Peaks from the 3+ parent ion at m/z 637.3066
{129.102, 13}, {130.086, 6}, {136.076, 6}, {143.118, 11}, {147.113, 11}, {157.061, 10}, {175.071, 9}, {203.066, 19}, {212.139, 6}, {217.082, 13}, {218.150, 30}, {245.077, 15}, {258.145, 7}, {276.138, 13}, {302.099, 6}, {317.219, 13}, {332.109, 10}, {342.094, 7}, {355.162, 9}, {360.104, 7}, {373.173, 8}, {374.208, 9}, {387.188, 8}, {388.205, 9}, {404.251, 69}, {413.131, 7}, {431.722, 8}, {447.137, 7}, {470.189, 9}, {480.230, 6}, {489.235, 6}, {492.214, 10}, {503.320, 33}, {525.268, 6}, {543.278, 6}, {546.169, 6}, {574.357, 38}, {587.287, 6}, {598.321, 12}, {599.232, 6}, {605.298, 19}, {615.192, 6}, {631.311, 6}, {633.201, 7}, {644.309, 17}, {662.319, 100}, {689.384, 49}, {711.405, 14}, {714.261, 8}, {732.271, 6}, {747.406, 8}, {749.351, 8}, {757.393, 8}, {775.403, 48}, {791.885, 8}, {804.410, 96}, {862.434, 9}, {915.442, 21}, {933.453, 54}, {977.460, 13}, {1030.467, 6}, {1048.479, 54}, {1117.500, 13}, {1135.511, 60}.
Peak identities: 147.113 is y1+ +K, 218.150 is y2+ +A, 317.219 is y3+ +V, 404.251 is y4+ +S, 503.320 is y5+ +V, 574.357 is y6+ +A, 689.384 is y7+ +D, 804.410 is y8+ +D, 933.453 is y9+ +E, 1048.479 is y10+ +D, 1135.511 is y11+ +S, 276.138 is b2+ +M[Oxidation]K, 492.214 is b4+ +SE, 605.298 is b5+ +L, 662.319 is b6+ +G, 775.403 is b7+ +L, 388.205 is b7++, 862.434 is b8+ +S, 431.722 is b8++, 977.460 is b9+ +D, 489.235 is b9++, 129.102 is y1-H2O+, 130.086 is y1-NH3+, 915.442 is y9-H2O+, 1030.467 is y10-H2O+, 1117.500 is y11-H2O+, 212.139 is b2-CH4SO+, 587.287 is b5-H2O+, 598.321 is b6-CH4SO+, 644.309 is b6-H2O+, 711.405 is b7-CH4SO+, 757.393 is b7-H2O+, 480.230 is b9-H2O++, 747.406 is a7+, 175.071 is int. SD-CO, 203.066 is int. SD, 217.082 is int. SE, 245.077 is int. DE, 258.145 is int. GLS, 302.099 is int. DDA, 332.109 is int. SDE, 342.094 is int. DED-H2O, 360.104 is int. DED, 373.173 is int. GLSD, 387.188 is int. SELG, 447.137 is int. SDED
Matches: {"M[Oxidation]KSELGLSDEDDAVSVAK": "almost certain, 99%"}
Monoisotopic mass: 1908.8986 Da; Error: -0.3 ppm; Explained intensity: 88%; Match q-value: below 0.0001; Precursor neutral mass: 1908.898 Da; Order taken from the database: M1-K2, S3-E4

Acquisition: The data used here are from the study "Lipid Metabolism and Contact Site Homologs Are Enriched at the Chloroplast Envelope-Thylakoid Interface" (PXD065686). Species sampled: Lathyrus oleraceus. Recorded for this sample: material: chloroplast membrane fraction; extract: sucrose gradient membrane fraction, in-gel tryptic digest. Protease: trypsin. MS instrument: Orbitrap Eclipse.